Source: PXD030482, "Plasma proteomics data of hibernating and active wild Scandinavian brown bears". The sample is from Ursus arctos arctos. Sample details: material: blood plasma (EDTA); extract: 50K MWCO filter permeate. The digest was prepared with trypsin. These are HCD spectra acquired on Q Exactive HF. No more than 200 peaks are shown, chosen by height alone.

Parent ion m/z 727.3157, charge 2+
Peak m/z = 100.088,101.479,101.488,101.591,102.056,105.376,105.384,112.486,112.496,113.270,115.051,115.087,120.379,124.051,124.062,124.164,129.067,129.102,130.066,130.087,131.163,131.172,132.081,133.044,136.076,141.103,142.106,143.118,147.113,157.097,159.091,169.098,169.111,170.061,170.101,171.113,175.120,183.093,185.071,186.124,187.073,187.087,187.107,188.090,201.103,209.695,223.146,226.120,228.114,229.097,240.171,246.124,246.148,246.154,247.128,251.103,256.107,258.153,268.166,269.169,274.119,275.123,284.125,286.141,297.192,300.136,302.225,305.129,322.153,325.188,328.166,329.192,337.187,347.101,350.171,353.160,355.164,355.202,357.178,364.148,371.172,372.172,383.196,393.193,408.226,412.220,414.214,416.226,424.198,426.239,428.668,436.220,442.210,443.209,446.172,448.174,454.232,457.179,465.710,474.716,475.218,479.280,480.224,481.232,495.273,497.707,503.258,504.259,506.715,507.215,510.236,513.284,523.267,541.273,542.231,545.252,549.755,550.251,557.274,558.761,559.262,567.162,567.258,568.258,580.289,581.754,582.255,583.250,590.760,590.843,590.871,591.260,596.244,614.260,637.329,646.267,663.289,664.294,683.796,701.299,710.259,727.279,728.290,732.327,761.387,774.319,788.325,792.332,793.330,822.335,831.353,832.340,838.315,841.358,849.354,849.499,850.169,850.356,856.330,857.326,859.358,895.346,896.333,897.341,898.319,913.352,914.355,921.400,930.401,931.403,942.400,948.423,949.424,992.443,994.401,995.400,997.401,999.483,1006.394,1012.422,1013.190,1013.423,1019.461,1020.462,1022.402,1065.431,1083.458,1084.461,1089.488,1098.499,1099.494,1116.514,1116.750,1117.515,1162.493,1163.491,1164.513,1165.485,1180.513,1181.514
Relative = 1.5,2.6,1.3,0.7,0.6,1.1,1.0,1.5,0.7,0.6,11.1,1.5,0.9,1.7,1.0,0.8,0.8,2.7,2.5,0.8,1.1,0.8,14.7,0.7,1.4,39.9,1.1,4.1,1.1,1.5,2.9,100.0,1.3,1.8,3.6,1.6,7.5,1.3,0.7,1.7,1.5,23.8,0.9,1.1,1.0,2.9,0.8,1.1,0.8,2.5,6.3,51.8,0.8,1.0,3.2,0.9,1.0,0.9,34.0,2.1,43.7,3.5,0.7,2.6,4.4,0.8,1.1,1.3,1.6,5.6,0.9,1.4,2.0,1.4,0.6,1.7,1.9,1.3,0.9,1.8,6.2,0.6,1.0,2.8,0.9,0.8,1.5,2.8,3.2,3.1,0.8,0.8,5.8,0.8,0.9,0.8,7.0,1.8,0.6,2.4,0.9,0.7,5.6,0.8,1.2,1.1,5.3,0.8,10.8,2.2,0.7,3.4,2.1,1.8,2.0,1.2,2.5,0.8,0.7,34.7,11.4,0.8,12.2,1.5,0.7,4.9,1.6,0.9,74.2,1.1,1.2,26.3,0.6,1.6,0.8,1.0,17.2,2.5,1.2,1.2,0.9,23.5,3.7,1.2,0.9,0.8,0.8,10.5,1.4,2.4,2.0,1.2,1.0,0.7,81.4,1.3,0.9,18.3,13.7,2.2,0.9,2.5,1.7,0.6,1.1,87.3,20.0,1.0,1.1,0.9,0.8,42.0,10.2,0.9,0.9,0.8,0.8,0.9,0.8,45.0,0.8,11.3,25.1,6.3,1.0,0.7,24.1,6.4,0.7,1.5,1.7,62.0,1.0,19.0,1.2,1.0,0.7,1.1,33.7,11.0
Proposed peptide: SWPAVGEC[Carbamidomethyl]SSAM[Oxidation]R (prob. 99%)
Modified residues: carbamidomethylation on C8 and oxidation on M12 | Backbone bonds with an ion: 12 of 12 | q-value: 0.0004 | Observed mass: 1452.617 Da | Order not shown by the fragments: none
Peak assignments: 175.120 = y1, 322.153 = y2, 393.193 = y3, 480.224 = y4, 567.258 = y5, 364.148 = y6++, 856.330 = y7, 428.668 = y7++, 913.352 = y8, 457.179 = y8++, 1012.422 = y9, 506.715 = y9++, 1083.458 = y10, 542.231 = y10++, 1180.513 = y11, 590.760 = y11++, 683.796 = y12++, 274.119 = b2, 371.172 = b3, 442.210 = b4, 541.273 = b5, 305.129 = y2-NH3, 329.192 = y3-CH4SO, 416.226 = y4-CH4SO, 503.258 = y5-CH4SO, 663.289 = y6-CH4SO, 710.259 = y6-NH3, 792.332 = y7-CH4SO, 838.315 = y7-H2O, 849.354 = y8-CH4SO, 895.346 = y8-H2O, 896.333 = y8-NH3, 448.174 = y8-H2O++, 948.423 = y9-CH4SO, 474.716 = y9-CH4SO++, 497.707 = y9-H2O++, 1019.461 = y10-CH4SO, 510.236 = y10-CH4SO++, 1116.514 = y11-CH4SO, 1162.493 = y11-H2O, 558.761 = y11-CH4SO++, 581.754 = y11-H2O++, 256.107 = b2-H2O, 353.160 = b3-H2O, 424.198 = b4-H2O, 523.267 = b5-H2O, 580.289 = b6-H2O, 246.124 = a2, 414.214 = a4, 513.284 = a5, 129.102 = internal VG-CO, 141.103 = internal PA-CO, 143.118 = internal AV-CO, 157.097 = internal VG, 169.098 = internal PA, 171.113 = internal AV, 187.073 = internal GE, 268.166 = internal PAV, 286.141 = internal VGE, 325.188 = internal PAVG, 347.101 = internal GEC[Carbamidomethyl], 357.178 = internal AVGE, 446.172 = internal VGEC[Carbamidomethyl], 454.232 = internal PAVGE, 614.260 = internal PAVGEC[Carbamidomethyl], 102.056 = imm. E, 133.044 = imm. C(cam), 159.091 = imm. W, 142.106 = internal PA-CO isotope, 170.101 = internal PA isotope, 247.128 = a2 isotope, 269.169 = internal PAV isotope, 275.123 = b2 isotope, 372.172 = b3 isotope, 475.218 = y9-CH4SO++ isotope, 481.232 = y4 isotope, 504.259 = y5-CH4SO isotope, 507.215 = y9++ isotope, 559.262 = y11-CH4SO++ isotope, 568.258 = y5 isotope, 582.255 = y11-H2O++ isotope, 591.260 = y11++ isotope, 664.294 = y6-CH4SO isotope, 793.330 = y7-CH4SO isotope, 850.356 = y8-CH4SO isotope, 897.341 = y8-NH3 isotope, 914.355 = y8 isotope, 949.424 = y9-CH4SO isotope, 1013.423 = y9 isotope, 1020.462 = y10-CH4SO isotope, 1084.461 = y10 isotope, 1117.515 = y11-CH4SO isotope, 1163.491 = y11-H2O isotope, 1181.514 = y11 isotope